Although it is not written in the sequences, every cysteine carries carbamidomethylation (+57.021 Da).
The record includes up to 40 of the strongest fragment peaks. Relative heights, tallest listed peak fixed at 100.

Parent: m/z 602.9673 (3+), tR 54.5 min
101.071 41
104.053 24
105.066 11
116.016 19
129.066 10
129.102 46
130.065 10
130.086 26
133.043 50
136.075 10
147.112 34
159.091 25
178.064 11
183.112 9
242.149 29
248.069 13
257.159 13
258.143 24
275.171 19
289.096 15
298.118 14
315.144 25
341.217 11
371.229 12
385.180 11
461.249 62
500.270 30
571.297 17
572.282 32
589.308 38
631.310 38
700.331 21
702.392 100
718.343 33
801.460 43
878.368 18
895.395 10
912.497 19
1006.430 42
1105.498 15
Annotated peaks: 147.112: y1 +K; 275.171: y2 +Q; 461.249: y3 +W; 589.308: y4 +Q; 702.392: y5 +L; 801.460: y6 +V; 371.229: b3 +KLE; 500.270: b4 +E; 631.310: b5 +M; 718.343: b6 +S; 878.368: b7 +C; 1006.430: b8 +Q; 1105.498: b9 +V; 129.102: y1-H2O; 130.086: y1-NH3; 257.159: y2-H2O; 258.143: y2-NH3; 571.297: y4-H2O; 572.282: y4-NH3; 912.497: y7-NH3; 700.331: b6-H2O; 242.149: int. LQ; 248.069: int. SC; 289.096: int. CQ; 315.144: int. QW; 341.217: int. QVL; 101.071: imm. Q; 104.053: imm. M; 133.043: imm. C(cam); 159.091: imm. W
Possible peptides:
1. KLEEMSCQVLQWQK | 99%
Chemical formula: C78H127N21O24S2 | Calculated mass: 1805.8804 Da | Matched intensity: 89% | Bonds covered: 11 of 13 | Source protein: Polyamine-modulated factor 1-binding protein 1 (PMFBP1, Q8TBY8) | Position in protein: 814-827 | Taxon: Homo sapiens | Residues the ladder does not order: K1-E3

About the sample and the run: The origin of the sample is Homo sapiens. Sample conditions: material: ejaculated spermatozoa. Enzyme: trypsin. Fragmented by HCD.